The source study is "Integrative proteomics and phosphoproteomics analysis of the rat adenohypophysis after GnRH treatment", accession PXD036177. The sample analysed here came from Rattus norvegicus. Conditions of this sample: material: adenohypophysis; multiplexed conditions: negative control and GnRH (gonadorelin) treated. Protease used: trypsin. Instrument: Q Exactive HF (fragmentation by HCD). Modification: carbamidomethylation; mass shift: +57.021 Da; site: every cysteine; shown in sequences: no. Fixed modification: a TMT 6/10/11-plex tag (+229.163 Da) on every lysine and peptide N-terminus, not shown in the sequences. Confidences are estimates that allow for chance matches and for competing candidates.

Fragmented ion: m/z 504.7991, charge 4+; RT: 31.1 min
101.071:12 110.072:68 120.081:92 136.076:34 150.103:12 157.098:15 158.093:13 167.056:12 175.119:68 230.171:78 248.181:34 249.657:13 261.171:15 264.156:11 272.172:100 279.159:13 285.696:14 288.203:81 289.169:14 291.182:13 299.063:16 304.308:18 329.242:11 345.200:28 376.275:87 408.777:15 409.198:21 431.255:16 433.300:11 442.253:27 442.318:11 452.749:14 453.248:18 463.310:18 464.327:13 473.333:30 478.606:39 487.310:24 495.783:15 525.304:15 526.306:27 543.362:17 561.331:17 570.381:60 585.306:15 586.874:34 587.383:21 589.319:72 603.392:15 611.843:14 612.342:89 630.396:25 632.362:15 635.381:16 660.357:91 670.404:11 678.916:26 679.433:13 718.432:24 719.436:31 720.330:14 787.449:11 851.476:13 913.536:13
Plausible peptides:
1) DPFAPSSSAKPPK, 0.99
Mods: only the fixed ones
Precursor error: +0.6 ppm
Intensity explained: 40%
Cleavages seen: 11 of 12
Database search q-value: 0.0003
Protein: Epidermal growth factor receptor substrate 15-like 1 (Eps15l1, A0A8I6A726)
Organism: Rattus norvegicus
Measured neutral mass: 2015.167 Da
Fragment annotation:
101.071 12 ?
110.072 68 ?
120.081 92 imm F
136.076 34 ?
150.103 12 ?
157.098 15 ?
158.093 13 ?
167.056 12 ?
175.119 68 ?
230.171 78 whole tag
248.181 34 ?
249.657 13 ?
261.171 15 ?
264.156 11 ?
272.172 100 ?
279.159 13 ?
285.696 14 y3^2
288.203 81 ?
289.169 14 ?
291.182 13 ?
299.063 16 ?
304.308 18 ?
329.242 11 ?
345.200 28 b1
376.275 87 y1
408.777 15 ?
409.198 21 ?
431.255 16 ?
433.300 11 ?
442.253 27 b2
442.318 11 ?
452.749 14 ?
453.248 18 ?
463.310 18 ?
464.327 13 y4^2
473.333 30 y2
478.606 39 ?
487.310 24 ?
495.783 15 ?
525.304 15 ?
526.306 27 ?
543.362 17 y6^2
561.331 17 a3
570.381 60 y3
585.306 15 ?
586.874 34 y7^2
587.383 21 ?
589.319 72 b3
603.392 15 ?
611.843 14 ?
612.342 89 ?
630.396 25 y8^2
632.362 15 a4
635.381 16 ?
660.357 91 b4
670.404 11 y9-17^2
678.916 26 y9^2
679.433 13 ?
718.432 24 ?
719.436 31 ?
720.330 14 ?
787.449 11 ?
851.476 13 ?
913.536 13 ?